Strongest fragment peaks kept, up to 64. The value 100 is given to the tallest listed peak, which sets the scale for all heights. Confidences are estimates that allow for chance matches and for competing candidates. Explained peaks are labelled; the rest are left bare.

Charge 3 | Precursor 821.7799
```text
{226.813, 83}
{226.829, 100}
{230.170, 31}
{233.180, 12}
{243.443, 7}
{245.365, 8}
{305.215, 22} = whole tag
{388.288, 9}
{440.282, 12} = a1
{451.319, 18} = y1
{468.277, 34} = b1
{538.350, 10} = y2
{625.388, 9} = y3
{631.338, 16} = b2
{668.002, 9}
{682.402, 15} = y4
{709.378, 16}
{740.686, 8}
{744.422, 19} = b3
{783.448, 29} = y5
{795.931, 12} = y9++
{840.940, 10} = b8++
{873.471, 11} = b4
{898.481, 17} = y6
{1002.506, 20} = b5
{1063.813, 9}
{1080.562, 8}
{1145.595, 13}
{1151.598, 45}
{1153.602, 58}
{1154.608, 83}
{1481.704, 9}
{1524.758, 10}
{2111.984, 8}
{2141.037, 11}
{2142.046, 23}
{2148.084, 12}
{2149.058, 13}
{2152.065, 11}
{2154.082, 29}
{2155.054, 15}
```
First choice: (+304.21)-YYLEEMK(+304.21)DTGSSK(+304.21)
Probability: 0.99
Molecular formula: C91[13C]21H178N18[15N]6O34S
Calculated mass: 2462.3185 Da
Matched intensity: 28%

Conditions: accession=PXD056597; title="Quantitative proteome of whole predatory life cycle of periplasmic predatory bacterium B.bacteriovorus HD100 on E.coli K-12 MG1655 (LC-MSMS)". Organism: Bdellovibrio bacteriovorus HD100. The sample: strain: HD100 and K-12 MG1655; material: cell pellet; genotype: wild type; medium: Ca/HEPES buffer. Digested with trypsin. Instrument of acquisition: Orbitrap Fusion Lumos.